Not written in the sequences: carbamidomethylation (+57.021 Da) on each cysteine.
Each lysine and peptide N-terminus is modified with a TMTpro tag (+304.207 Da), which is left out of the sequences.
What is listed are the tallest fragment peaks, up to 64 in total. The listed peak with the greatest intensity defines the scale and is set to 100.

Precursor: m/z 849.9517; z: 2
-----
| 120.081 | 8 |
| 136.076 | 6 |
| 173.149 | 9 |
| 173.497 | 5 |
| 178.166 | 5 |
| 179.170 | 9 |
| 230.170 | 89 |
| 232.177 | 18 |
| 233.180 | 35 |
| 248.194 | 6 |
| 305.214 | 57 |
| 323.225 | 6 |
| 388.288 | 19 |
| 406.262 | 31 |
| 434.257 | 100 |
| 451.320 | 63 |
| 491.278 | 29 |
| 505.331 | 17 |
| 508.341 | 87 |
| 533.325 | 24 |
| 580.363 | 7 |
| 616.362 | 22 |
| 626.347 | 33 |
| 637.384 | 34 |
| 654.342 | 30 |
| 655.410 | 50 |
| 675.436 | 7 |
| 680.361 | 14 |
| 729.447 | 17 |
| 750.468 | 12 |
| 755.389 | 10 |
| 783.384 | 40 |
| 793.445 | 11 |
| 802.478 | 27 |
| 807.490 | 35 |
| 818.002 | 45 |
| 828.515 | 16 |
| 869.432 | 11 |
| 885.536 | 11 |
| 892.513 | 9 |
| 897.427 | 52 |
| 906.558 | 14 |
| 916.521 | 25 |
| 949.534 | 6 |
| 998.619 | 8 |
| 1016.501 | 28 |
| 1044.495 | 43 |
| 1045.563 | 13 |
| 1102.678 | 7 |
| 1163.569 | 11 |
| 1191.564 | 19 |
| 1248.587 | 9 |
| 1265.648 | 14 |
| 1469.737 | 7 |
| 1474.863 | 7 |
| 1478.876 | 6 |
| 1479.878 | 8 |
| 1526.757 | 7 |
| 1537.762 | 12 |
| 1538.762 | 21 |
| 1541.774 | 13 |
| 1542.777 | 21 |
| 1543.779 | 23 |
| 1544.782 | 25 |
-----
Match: EGYENFFGK
Posterior probability: 99%
Modified residues: only the fixed ones
Mass error: -1.3 ppm
Intensity explained: 54%
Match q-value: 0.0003
Protein match: 5'-nucleotidase (Nt5c3a, A6K120)
Protein positions: 178-186
Precursor neutral mass: 1697.889 Da
Interpreted peaks:
ion	m/z
imm. F	120.08
imm. Y	136.08
whole tag	305.21
a1	406.26
b1	434.26
y1	451.32
b2	491.28
y2	508.34
a3	626.35
b3	654.34
y3	655.41
a4	755.39
b4	783.38
y4	802.48
a5	869.43
b5	897.43
y5	916.52
a6	1016.50
b6	1044.50
y6	1045.56
a7	1163.57
b7	1191.56
b8	1248.59
y8	1265.65
Likely interfering peptide: EVM(ox)IVGIGEK/2 at m/z 850.00, with b2 533.33, y2 580.36, y3 637.38, b3 680.36, y4 750.47, b4 793.45, y5 807.49, b5 892.51, y6 906.56, b6 949.53

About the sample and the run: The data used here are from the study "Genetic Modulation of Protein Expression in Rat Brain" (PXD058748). The sample under study is from Rattus norvegicus. Experimental condition: material: whole brain. Digestion: trypsin. Data were collected with HCD fragmentation on Orbitrap Fusion.